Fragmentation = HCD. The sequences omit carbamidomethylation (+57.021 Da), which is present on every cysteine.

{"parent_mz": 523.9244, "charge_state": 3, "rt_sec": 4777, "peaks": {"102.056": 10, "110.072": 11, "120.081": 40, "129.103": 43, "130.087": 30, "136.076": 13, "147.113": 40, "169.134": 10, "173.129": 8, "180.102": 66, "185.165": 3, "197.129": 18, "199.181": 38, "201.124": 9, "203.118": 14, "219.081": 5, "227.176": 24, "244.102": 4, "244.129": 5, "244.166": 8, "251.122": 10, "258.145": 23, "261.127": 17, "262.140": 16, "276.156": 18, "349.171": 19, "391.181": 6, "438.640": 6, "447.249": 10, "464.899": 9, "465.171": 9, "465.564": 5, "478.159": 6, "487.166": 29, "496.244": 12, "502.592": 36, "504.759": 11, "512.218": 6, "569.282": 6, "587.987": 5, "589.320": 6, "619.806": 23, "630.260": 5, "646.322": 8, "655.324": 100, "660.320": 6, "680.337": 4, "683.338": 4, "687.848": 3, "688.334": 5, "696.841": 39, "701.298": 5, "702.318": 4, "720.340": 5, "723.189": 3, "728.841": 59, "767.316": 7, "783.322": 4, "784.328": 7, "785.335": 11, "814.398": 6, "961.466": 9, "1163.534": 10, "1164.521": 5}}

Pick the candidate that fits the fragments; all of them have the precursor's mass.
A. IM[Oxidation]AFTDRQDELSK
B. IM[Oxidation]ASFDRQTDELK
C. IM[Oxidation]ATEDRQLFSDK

C - IM[Oxidation]ATEDRQLFSDK. Compare the matched b and y ions: 5 for A, 5 for B and 11 for C.

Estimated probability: 0.99
Peak annotations: 102.056 = immonium E | 120.081 = immonium F | 129.103 = y1-H2O | 130.087 = y1-NH3 | 147.113 = y1 | 197.129 = b2-CH4SO | 219.081 = int M[Oxidation]A | 244.129 = y2-H2O | 261.127 = b2 | 262.140 = y2 | 349.171 = y3 | 447.249 = y7(2+) | 496.244 = y4 | 502.592 = precursor-CH4SO(3+) | 504.759 = y8(2+) | 569.282 = y9(2+) | 619.806 = y10(2+) | 646.322 = y11-H2O(2+) | 655.324 = y11(2+) | 696.841 = y12-CH4SO(2+) | 728.841 = y12(2+)